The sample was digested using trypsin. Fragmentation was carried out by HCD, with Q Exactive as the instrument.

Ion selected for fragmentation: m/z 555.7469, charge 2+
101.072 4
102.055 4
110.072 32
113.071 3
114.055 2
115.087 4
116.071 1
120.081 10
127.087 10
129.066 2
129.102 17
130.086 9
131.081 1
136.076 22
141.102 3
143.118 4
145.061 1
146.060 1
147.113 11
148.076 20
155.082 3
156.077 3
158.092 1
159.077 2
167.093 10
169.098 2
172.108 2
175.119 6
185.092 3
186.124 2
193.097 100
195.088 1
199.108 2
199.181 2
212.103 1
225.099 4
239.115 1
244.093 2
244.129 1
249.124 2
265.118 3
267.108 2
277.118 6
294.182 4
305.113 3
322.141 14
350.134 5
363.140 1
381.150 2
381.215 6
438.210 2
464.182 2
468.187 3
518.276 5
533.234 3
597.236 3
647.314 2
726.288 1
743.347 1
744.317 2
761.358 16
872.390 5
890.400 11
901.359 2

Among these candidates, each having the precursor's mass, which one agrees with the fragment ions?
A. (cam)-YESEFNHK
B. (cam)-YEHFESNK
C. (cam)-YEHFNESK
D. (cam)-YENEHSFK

Candidate D.

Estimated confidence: fairly confident, 85%
Peak annotations: 193.097 -> a1 | 110.072 -> imm H | 136.076 -> imm Y | 129.102 -> y1-18 | 761.358 -> y6 | 322.141 -> a2 | 147.113 -> y1 | 890.400 -> y7 | 120.081 -> imm F | 130.086 -> y1-17 | 381.215 -> y3 | 350.134 -> b2 | 518.276 -> y4 | 872.390 -> y7-18 | 225.099 -> int HS | 102.055 -> imm E | 294.182 -> y2 | 468.187 -> int NEHS | 744.317 -> y6-17 | 244.093 -> int EN | 381.150 -> int NEH | 647.314 -> y5 | 464.182 -> b3 | 267.108 -> int EH | 239.115 -> int EH-28 | 743.347 -> y6-18 | 363.140 -> int NEH-18